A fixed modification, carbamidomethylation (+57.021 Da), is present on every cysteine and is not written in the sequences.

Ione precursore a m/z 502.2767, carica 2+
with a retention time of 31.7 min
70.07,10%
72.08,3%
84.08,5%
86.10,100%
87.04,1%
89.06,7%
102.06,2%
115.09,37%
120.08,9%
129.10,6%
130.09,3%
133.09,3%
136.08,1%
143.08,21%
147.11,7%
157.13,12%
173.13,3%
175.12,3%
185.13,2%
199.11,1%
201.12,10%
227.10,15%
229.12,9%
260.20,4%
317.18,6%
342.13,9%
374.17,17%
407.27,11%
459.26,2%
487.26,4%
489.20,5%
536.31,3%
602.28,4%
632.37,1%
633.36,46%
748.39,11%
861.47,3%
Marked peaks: [(70.07, "P immonium"), (84.08, "K-NH3 immonium"), (86.10, "L/I immonium"), (102.06, "E immonium"), (115.09, "a2"), (120.08, "F immonium"), (129.10, "y1-H2O"), (130.09, "y1-NH3"), (143.08, "b2"), (147.11, "y1"), (157.13, "internal-AI-CO"), (185.13, "internal-AI"), (199.11, "internal-PE-CO"), (201.12, "internal-ID-CO"), (227.10, "internal-PE"), (229.12, "internal-ID"), (260.20, "y2"), (317.18, "y5²⁺"), (342.13, "internal-DPE"), (374.17, "internal-PEF"), (407.27, "y3"), (487.26, "internal-PEFL"), (489.20, "internal-DPEF"), (536.31, "y4"), (633.36, "y5"), (748.39, "y6"), (861.47, "y7")]
Proposed sequence: AAIDPEFLK
Posterior probability: 0.99
Mods: none
Molecular formula: C47H74N10O14
Calculated mass: 1002.5386 Da
Precursor error: +0.2 ppm
Explained intensity: 93%

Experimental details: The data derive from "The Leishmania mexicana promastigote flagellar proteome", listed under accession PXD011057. The biological material was derived from Leishmania mexicana MHOM/GT/2001/U1103. Sample details: run type: fraction series; time: promastigote stage; material: deflagellated cell bodies; extract: detergent-soluble (1% octylglucoside supernatant); fraction: gel slice 3. Protein cleavage by trypsin. Instrument for these spectra: Q Exactive.